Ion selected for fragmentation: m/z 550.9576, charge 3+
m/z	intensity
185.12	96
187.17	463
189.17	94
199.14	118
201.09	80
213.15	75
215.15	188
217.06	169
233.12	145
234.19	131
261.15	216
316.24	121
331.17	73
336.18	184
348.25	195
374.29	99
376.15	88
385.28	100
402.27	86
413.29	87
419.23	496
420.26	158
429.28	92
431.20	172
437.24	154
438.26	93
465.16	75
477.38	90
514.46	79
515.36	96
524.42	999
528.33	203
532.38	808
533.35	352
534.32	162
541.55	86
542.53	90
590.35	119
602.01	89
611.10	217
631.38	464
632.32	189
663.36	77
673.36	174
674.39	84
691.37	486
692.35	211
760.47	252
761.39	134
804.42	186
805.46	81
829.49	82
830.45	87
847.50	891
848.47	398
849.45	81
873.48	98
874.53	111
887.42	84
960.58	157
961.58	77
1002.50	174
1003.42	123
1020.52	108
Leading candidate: TLTDPYISEVLANSK (0.99)
Modified residues: none | Precursor mass error: -0.1 ppm | Bond coverage: 12 of 14 | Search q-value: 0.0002 | Stretches of unproven order: T1-L2, S14-K15
Marked peaks: 187.17 a2; 215.15 b2; 234.19 y2; 316.24 b3; 331.17 y3-17; 348.25 y3; 402.27 y4-17; 413.29 b4-18; 419.23 y4; 420.26 y4 isotope; 431.20 b4; 437.24 b8-18^2; 514.46 y5-18; 515.36 y5-17; 528.33 b5; 532.38 y5; 533.35 y5 isotope; 611.10 y11^2; 631.38 y6; 632.32 y6 isotope; 663.36 a6; 673.36 b6-18; 674.39 b6-18 isotope; 691.37 b6; 692.35 b6 isotope; 760.47 y7; 761.39 y7 isotope; 804.42 b7; 805.46 b7 isotope; 830.45 y8-17; 847.50 y8; 848.47 y8 isotope; 873.48 b8-18; 960.58 y9; 961.58 y9 isotope; 1002.50 b9-18; 1003.42 b9-18 isotope; 1020.52 b9

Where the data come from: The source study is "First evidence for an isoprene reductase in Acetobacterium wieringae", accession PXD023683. The sample: organism: enrichment culture (Acetobacterium wieringae and Comamonas sp.); material: cells; medium: H2/bicarbonate minimal medium; treatment: no isoprene; time: 10 days. Digestion enzyme: trypsin. Precursors were fragmented using HCD; instrument: Orbitrap Fusion Lumos. Fragment masses are of low resolution, good to about 0.5 m/z.